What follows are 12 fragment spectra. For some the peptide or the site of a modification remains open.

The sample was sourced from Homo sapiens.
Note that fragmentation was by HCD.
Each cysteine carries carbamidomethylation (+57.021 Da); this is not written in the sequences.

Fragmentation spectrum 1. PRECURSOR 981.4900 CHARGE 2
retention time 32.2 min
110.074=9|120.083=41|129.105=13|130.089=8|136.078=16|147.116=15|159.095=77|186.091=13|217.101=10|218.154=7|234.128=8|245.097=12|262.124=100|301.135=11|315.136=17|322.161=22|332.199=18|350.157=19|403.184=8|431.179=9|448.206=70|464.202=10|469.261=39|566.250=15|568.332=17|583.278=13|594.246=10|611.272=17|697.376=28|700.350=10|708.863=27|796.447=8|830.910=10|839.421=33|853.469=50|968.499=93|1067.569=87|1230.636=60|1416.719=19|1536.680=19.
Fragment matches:
ion	m/z
immonium H	110.074
immonium F	120.083
y1-H2O	129.105
y1-NH3	130.089
immonium Y	136.078
y1	147.116
immonium W	159.095
internal NA	186.091
y2	218.154
internal WY-CO	322.161
y3	332.199
internal WY	350.157
y4	469.261
y5	568.332
y6	697.376
y12-NH3²⁺	700.350
y12²⁺	708.863
y7	796.447
y8	853.469
y9	968.499
y10	1067.569
y11	1230.636
y12	1416.719
Best hit: (carb)-VQFKWYVDGVEVHNAK
Posterior probability: 99%
Alternative assignments: none
Formula: C91H132N24O25
Calculated monoisotopic mass: 1960.9795 Da
Bond coverage: 12 of 15
Species: Homo sapiens
Measured neutral mass: 1960.965 Da

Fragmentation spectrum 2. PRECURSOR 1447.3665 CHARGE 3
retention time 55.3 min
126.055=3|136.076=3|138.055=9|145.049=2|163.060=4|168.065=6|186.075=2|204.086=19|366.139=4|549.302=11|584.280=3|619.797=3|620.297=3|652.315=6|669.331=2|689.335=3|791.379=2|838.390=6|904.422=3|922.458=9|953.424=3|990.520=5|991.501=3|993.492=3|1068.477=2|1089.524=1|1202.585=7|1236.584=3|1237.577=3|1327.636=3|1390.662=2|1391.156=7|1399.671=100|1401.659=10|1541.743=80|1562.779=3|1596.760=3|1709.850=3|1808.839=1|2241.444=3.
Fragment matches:
ion	m/z
y6	689.335
y9	904.422
y11	1089.524
y12	1236.584
y12+i	1237.577
y24²⁺	1327.636
y26-H2O²⁺	1390.662
y26-NH3²⁺	1391.156
y26²⁺	1399.671
y15	1596.760
b31-H2O²⁺	1709.850
y17	1808.839
Best hit: ILVDLEPGTM(ox)DSVRSGPFGQIFRPDNFVFGQSGAGNNWAK
Posterior probability: 60%
Alternative assignments: none
Measured neutral mass: 4339.078 Da

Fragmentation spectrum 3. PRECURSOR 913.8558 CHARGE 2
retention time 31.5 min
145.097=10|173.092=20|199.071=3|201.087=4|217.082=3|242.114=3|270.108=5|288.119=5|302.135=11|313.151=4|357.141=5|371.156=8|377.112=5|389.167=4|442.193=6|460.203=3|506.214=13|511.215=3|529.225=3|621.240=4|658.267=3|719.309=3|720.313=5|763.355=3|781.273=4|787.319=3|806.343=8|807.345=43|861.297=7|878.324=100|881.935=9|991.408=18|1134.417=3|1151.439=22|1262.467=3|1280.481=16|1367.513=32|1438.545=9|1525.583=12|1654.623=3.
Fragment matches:
ion	m/z
a2	145.097
b2	173.092
internal ES-H2O	199.071
internal AE	201.087
internal ES	217.082
internal AES-H2O	270.108
internal AES	288.119
b3	302.135
b4-H2O	371.156
internal SEC	377.112
b4	389.167
b5-H2O	442.193
b5	460.203
y4	506.214
b6-H2O	529.225
y5	621.240
b7-H2O	658.267
y6	781.273
y7-NH3	861.297
y7	878.324
y8	991.408
y9-NH3	1134.417
y9	1151.439
y10-H2O	1262.467
y10	1280.481
y11	1367.513
y12	1438.545
y13	1525.583
y14	1654.623
Best hit: TAESASECLPCDCNGR
Posterior probability: 99%
Alternative assignments: none
Formula: C68H111N23O30S3
Calculated monoisotopic mass: 1825.7029 Da
Bond coverage: 11 of 15
Species: Homo sapiens
Measured neutral mass: 1825.697 Da

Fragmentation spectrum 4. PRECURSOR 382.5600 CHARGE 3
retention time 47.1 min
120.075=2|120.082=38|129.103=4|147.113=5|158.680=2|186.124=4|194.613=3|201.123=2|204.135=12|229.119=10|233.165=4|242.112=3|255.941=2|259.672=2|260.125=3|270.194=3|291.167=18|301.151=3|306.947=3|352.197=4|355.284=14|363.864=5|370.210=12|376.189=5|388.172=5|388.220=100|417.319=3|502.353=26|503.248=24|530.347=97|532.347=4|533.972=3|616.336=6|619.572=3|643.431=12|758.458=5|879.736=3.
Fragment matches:
ion	m/z
immonium F	120.082
y1-H2O	129.103
y1	147.113
y2-H2O	186.124
y4²⁺	194.613
internal LD-CO	201.123
y2	204.135
internal LD	229.119
internal PSG	242.112
b2	270.194
y3	291.167
a3	355.284
y4-H2O	370.210
internal FLD	376.189
y4	388.220
a4	502.353
y5	503.248
b4	530.347
y6	616.336
b5	643.431
b6	758.458
Best hit: RILFLDPSGK
Posterior probability: 90%
Alternative assignments: none
Formula: C53H88N14O14
Calculated monoisotopic mass: 1144.6604 Da
Bond coverage: 7 of 9
Species: Homo sapiens
Measured neutral mass: 1144.658 Da

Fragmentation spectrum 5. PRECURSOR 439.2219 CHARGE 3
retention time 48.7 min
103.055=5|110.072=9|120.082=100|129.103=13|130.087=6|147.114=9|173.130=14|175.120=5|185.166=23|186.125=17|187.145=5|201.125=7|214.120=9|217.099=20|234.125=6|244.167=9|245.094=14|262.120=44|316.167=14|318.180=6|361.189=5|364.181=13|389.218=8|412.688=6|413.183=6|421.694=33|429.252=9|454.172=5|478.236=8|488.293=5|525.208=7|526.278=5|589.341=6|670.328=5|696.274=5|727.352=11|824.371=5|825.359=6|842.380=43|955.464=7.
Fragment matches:
ion	m/z
immonium H	110.072
immonium F	120.082
y1-H2O	129.103
y1-NH3	130.087
y1	147.114
internal NV-CO	186.125
internal NV	214.120
a2	234.125
b2-NH3	245.094
b2	262.120
y3	318.180
b3	361.189
y8²⁺	364.181
y4	389.218
y9-H2O²⁺	412.688
y9-NH3²⁺	413.183
y9²⁺	421.694
y10²⁺	478.236
y5	526.278
y7	670.328
y8	727.352
y9-H2O	824.371
y9-NH3	825.359
y9	842.380
y10	955.464
Best hit: FNVIN(deam)GGSHAGNK
Posterior probability: 99%
Alternative assignments: none
Formula: C56H86N18O19
Calculated monoisotopic mass: 1314.6317 Da
Bond coverage: 9 of 12
Measured neutral mass: 1314.644 Da

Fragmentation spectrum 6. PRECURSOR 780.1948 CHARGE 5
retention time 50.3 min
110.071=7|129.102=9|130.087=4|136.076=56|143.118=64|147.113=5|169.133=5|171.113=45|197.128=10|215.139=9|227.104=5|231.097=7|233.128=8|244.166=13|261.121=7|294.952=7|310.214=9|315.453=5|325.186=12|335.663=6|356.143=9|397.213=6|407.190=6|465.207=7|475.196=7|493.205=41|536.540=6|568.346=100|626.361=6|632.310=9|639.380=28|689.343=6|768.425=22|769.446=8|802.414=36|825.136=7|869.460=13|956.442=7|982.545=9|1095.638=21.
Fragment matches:
ion	m/z
immonium H	110.071
y1-H2O	129.102
y1-NH3	130.087
immonium Y	136.076
internal VA-CO	143.118
y1	147.113
internal PV-CO	169.133
internal VA	171.113
internal PV	197.128
internal LT	215.139
internal PE	227.104
internal TE	231.097
y2	244.166
internal PVL	310.214
internal PLN	325.186
internal PEE	356.143
internal PEEH	493.205
y5	568.346
y6	639.380
y7	768.425
y8	869.460
y9	982.545
y10	1095.638
Best hit: (ac)-M(ox)EKIWHHTFYNELRVAPEEHPVLLTEAPLNPK
Posterior probability: 90%
Alternative assignments: none
Formula: C179H270N46O50S
Calculated monoisotopic mass: 3895.9720 Da
Bond coverage: 8 of 31
Measured neutral mass: 3895.938 Da

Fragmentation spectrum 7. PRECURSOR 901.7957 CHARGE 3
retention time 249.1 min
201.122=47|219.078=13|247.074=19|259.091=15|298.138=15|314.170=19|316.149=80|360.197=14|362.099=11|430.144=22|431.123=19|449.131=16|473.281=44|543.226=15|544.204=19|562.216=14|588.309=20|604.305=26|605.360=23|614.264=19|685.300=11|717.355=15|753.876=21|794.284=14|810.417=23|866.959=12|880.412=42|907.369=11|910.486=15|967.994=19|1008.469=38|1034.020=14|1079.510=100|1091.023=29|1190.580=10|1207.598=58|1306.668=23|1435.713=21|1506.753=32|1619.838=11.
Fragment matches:
ion	m/z
internal SI	201.122
internal LDS-H2O	298.138
internal IAE	314.170
internal LDS	316.149
y3	360.197
y4	473.281
y5	588.309
y10²⁺	604.305
y6	717.355
y13²⁺	753.876
y14²⁺	810.417
y15²⁺	866.959
y7	880.412
y16²⁺	910.486
y17²⁺	967.994
y8	1008.469
y9	1079.510
y10-NH3	1190.580
y10	1207.598
y11	1306.668
y12	1435.713
y13	1506.753
y14	1619.838
Best hit: (carb)-NRNLDLDSIIAEVKAQYEDIANR
Posterior probability: 98%
Alternative assignments: none
Formula: C114H187N35O41
Calculated monoisotopic mass: 2702.3624 Da
Bond coverage: 15 of 22
Species: Homo sapiens
Measured neutral mass: 2702.365 Da

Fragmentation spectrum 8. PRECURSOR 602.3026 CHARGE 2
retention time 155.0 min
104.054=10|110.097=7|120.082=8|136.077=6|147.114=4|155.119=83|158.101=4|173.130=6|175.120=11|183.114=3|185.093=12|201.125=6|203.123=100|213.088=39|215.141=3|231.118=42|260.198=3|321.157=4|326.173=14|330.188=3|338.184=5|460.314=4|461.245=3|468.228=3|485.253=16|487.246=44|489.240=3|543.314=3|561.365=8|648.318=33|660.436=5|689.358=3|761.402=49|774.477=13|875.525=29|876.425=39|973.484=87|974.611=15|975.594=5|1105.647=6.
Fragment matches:
ion	m/z
immonium M	104.054
immonium F	120.082
immonium Y	136.077
y1	175.120
internal PD-CO	185.093
a2	203.123
internal PD	213.088
b2	231.118
y2-NH3	321.157
internal PDL	326.173
y2	338.184
y3-NH3	468.228
y3	485.253
y7²⁺	487.246
internal PDLY	489.240
y4	648.318
y5	761.402
y6	876.425
y7	973.484
Best hit: VMPDLYFYR
Posterior probability: 99%
Alternative assignments: none
Formula: C58H82N12O14S
Calculated monoisotopic mass: 1202.5794 Da
Bond coverage: 7 of 8
Measured neutral mass: 1202.591 Da

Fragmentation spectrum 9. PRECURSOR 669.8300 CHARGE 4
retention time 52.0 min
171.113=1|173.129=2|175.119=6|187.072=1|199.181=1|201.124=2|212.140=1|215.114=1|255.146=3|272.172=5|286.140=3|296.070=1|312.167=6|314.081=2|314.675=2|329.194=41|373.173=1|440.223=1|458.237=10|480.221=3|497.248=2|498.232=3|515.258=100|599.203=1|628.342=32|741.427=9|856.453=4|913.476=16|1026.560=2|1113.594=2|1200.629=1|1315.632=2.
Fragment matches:
ion	m/z
internal LG	171.113
internal SL-CO	173.129
y1	175.119
internal GE	187.072
internal SL	201.124
y2-NH3	255.146
y2	272.172
internal LGD	286.140
y3-NH3	312.167
y6²⁺	314.675
y3	329.194
internal SLGD	373.173
y4-H2O	440.223
y4	458.237
y5-H2O	497.248
y5-NH3	498.232
y5	515.258
y6	628.342
y7	741.427
y8	856.453
y9	913.476
y10	1026.560
y11	1113.594
y12	1200.629
Best hit: (ac)-WDLPPQFHPRCSSLGDLLGEGPR
Posterior probability: 99%
Alternative assignments: none
Formula: C119H178N34O35S
Calculated monoisotopic mass: 2675.2915 Da
Bond coverage: 12 of 22
Species: Homo sapiens
Measured neutral mass: 2675.291 Da

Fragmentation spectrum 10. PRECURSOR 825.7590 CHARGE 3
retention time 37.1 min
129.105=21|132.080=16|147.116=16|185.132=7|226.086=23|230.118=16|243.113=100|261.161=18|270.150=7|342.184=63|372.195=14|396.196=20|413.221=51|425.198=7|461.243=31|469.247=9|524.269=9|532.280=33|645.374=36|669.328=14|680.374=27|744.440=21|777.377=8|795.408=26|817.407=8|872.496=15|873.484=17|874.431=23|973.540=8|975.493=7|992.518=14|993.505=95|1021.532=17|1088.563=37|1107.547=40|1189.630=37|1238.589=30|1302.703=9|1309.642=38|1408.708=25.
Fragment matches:
ion	m/z
y6	680.374
y7-H2O	777.377
y9-H2O	975.493
y9	993.505
y10	1107.547
y11	1238.589
Best hit: RLIGDAAKNQVAMNPTN(deam)TVFDAK
Posterior probability: 35%
Alternative assignments: RLIGDAAKNQVAMN(deam)PTNTVFDAK (prob. 20%)
Measured neutral mass: 2474.255 Da

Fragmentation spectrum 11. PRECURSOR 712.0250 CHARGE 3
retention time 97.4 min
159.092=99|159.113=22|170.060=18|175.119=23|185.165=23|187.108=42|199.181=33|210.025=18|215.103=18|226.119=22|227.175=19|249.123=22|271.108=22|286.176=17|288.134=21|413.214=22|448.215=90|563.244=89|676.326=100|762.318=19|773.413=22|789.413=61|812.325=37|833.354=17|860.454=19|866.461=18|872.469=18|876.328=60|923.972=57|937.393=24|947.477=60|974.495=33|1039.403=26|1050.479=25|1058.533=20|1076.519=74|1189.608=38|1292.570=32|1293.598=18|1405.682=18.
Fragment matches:
ion	m/z
immonium W	159.092
internal SV-CO	159.113
y1	175.119
internal SV	187.108
internal LL-CO	199.181
internal LL	227.175
b2	288.134
y4	448.215
y5	563.244
y6	676.326
y14²⁺	773.413
y7	789.413
y8	860.454
y16²⁺	866.461
y17²⁺	923.972
y9	947.477
y18²⁺	974.495
y10	1076.519
y11	1189.608
Best hit: WTDSVLDKIESALLDGSER
Posterior probability: 99%
Alternative assignments: none
Formula: C92H148N24O34
Calculated monoisotopic mass: 2133.0590 Da
Bond coverage: 13 of 18
Species: Homo sapiens
Measured neutral mass: 2133.053 Da

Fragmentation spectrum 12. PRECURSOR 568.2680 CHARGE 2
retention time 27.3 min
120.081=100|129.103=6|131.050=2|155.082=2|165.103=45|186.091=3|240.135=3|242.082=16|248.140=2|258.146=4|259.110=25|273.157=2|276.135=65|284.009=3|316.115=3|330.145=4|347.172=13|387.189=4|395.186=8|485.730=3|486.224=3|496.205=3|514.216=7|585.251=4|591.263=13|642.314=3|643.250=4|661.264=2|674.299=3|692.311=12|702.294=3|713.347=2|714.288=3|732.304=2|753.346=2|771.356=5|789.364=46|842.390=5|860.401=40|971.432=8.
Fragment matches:
ion	m/z
immonium F	120.081
a2	248.140
y2-H2O	258.146
b2-NH3	259.110
b2	276.135
internal GEE	316.115
b3-NH3	330.145
b3	347.172
y3-H2O	387.189
y7²⁺	395.186
b9-NH3²⁺	486.224
internal PTGEE	514.216
y5	591.263
internal PTGEEK	642.314
y6-H2O	674.299
y6	692.311
y7-H2O	771.356
y7	789.364
y8-H2O	842.390
y8	860.401
Best hit: FQAPTGEEKE
Posterior probability: 90%
Alternative assignments: none
Formula: C49H74N12O19
Calculated monoisotopic mass: 1134.5193 Da
Bond coverage: 4 of 9
Species: Homo sapiens
Measured neutral mass: 1134.521 Da